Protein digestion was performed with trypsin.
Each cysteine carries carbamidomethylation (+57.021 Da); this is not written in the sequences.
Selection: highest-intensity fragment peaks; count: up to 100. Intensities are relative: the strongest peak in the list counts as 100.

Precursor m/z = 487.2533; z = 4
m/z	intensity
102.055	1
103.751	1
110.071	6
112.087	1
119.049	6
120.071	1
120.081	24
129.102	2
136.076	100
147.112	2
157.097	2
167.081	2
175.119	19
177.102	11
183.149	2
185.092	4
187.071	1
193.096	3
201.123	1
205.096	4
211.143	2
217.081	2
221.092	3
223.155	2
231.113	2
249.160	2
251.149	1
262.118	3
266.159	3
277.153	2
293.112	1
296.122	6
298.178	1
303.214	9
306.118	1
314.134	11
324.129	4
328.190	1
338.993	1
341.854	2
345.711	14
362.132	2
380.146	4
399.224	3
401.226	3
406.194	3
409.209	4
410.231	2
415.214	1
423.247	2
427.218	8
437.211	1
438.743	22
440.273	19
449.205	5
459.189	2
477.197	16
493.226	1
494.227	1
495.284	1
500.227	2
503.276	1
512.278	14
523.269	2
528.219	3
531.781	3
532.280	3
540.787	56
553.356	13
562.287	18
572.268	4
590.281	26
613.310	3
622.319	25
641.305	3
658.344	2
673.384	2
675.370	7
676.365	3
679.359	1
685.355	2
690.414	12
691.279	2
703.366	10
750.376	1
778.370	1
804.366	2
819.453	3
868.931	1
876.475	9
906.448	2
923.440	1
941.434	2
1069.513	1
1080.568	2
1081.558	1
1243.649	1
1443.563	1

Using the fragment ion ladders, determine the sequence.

Precursor at m/z 487.2533 and 4+, hence neutral mass 1944.984 Da.

y ions: C-terminus first, starting mass water plus a proton (19.018):
y1 175.119: +156.101 = R
y2 303.214: +128.095 = K
y3 440.273: +137.059 = H
y4 553.356: +113.083 = L/I
y5 690.414: +137.058 = H
y6 819.453: +129.039 = E
y7 876.475: +57.022 = G
y9 1080.568: +204.093 = possibly F + G (order not shown)
Beyond the last y ion, up to the whole peptide (MH+): 865.42 = unidentified residues

The b ladder begins at 1.007 (a proton) and is read from the N-terminus:
b2 211.143: +210.136 = possibly L/I + P (order not shown)
b3 298.178: +87.035 = S
b4 427.218: +129.040 = E
b5 590.281: +163.063 = Y
b6 703.366: +113.085 = L/I

Across the two ladders, b 703.366 to the complement of y 1080.568: 163.06 = Y

These steps get as far as [210.136 Da]SEYLY[204.093 Da]GEHLHKR, leaving the gaps open. L = Leu or Ile.

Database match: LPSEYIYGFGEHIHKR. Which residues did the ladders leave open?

- LP: calculated 210.137, observed 210.136
- GF: calculated 204.090, observed 204.093
Its calculated mass is 1944.985 Da, and the precursor gives 1944.984.

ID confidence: almost certain, 99%
Peak annotations: 102.055 imm. E | 110.071 imm. H | 112.087 imm. R-NH3 | 120.081 imm. F | 136.076 imm. Y | 157.097 int. PS-CO | 167.081 int. PS-H2O | 175.119 y1 | 177.102 int. GF-CO | 183.149 a2 | 185.092 int. PS | 187.071 int. GE | 193.096 int. YG-CO | 205.096 int. GF | 211.143 b2 | 217.081 int. SE | 221.092 int. YG | 223.155 int. HI-CO | 249.160 int. YI-CO | 251.149 int. HI | 262.118 int. GFG | 266.159 int. HK | 277.153 int. YI | 293.112 int. EY | 296.122 int. PSE-H2O | 298.178 b3 | 303.214 y2 | 306.118 int. GEH-H2O | 314.134 int. PSE | 324.129 int. GEH | 341.854 y8 3+ | 345.711 y5 2+ | 362.132 int. SEY-H2O | 380.146 int. SEY | 399.224 a4 | 401.226 y6-H2O 2+ | 406.194 int. EYI | 409.209 b4-H2O | 410.231 y6 2+ | 415.214 y10 3+ | 423.247 y3-NH3 | 427.218 b4 | 437.211 int. GEHI | 438.743 y7 2+ | 440.273 y3 | 477.197 int. PSEY | 493.226 int. SEYI | 503.276 y8-H2O 2+ | 512.278 y8 2+ | 531.781 y9-H2O 2+ | 532.280 y9-NH3 2+ | 540.787 y9 2+ | 553.356 y4 | 562.287 a5 | 572.268 b5-H2O | 590.281 b5 | 613.310 y10-H2O 2+ | 622.319 y10 2+ | 673.384 y5-NH3 | 675.370 a6 | 685.355 b6-H2O | 690.414 y5 | 703.366 b6 | 819.453 y6 | 876.475 y7 | 1080.568 y9